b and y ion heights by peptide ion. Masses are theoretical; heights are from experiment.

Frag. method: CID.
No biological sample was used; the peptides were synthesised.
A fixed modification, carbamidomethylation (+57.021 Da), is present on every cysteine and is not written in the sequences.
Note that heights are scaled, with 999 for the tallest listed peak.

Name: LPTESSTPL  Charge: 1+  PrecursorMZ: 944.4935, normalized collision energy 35
441.234=69 "b_4"
528.266=241 "b_5"
615.298=86 "b_6"
633.309=52 "y_6"
716.346=999 "b_7"
813.399=103 "b_8"
831.409=52 "y_8"

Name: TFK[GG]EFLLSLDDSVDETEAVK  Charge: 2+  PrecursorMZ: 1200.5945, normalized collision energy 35
446.261=20 "y_4"
491.261=70 "b_3"
547.309=80 "y_5"
604.270=10 "y_11++"
620.304=60 "b_4"
676.351=120 "y_6"
704.328=10 "y_13++"
767.372=80 "b_5"
791.378=130 "y_7"
805.409=10 "b_13++"
817.412=20 "y_15++"
862.923=60 "b_14++"
880.456=190 "b_6"
890.447=70 "y_8"
927.444=20 "b_15++"
977.479=240 "y_9"
993.540=619 "b_7"
1042.489=20 "b_17++"
1076.536=320 "y_18++"
1078.007=60 "b_18++"
1080.572=180 "b_8"
1092.505=230 "y_10"
1127.542=30 "b_19++"
1150.071=30 "y_19++"
1207.532=80 "y_11"
1308.683=80 "b_10"
1320.617=270 "y_12"
1407.649=999 "y_13"
1423.710=90 "b_11"
1510.742=30 "b_12"
1520.733=440 "y_14"
1609.811=60 "b_13"
1633.817=190 "y_15"
1724.838=40 "b_14"
1780.885=150 "y_16"
1853.880=30 "b_15"
1909.928=70 "y_17"
1954.928=20 "b_16"

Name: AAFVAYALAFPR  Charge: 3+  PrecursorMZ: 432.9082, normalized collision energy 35
143.081=50 "b_2"
175.119=60 "y_1"
210.124=30 "y_3++"
245.642=150 "y_4++"
272.172=140 "y_2"
290.150=60 "b_3"
302.184=290 "y_5++"
337.703=100 "y_6++"
389.218=240 "b_4"
419.240=999 "y_3"
454.753=50 "y_8++"
460.255=30 "b_5"
490.277=709 "y_4"
504.287=100 "y_9++"
577.821=440 "y_10++"
603.361=100 "y_5"
613.340=50 "y_11++"
623.319=120 "b_6"
694.356=470 "b_7"
807.440=190 "b_8"
878.477=30 "b_9"

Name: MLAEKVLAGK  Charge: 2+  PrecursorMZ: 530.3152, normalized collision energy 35
204.134=60 "y_2"
244.166=70 "y_5++"
245.132=220 "b_2"
275.171=190 "y_3"
287.157=20 "b_5++"
308.213=10 "y_6++"
316.169=300 "b_3"
336.691=10 "b_6++"
388.255=200 "y_4"
393.233=30 "b_7++"
408.253=629 "y_8++"
428.752=589 "b_8++"
445.212=220 "b_4"
457.262=90 "b_9++"
464.795=440 "y_9++"
487.324=280 "y_5"
573.307=50 "b_5"
615.419=350 "y_6"
672.375=150 "b_6"
744.461=240 "y_7"
785.459=360 "b_7"
815.499=999 "y_8"
856.496=170 "b_8"
913.518=470 "b_9"
928.583=160 "y_9"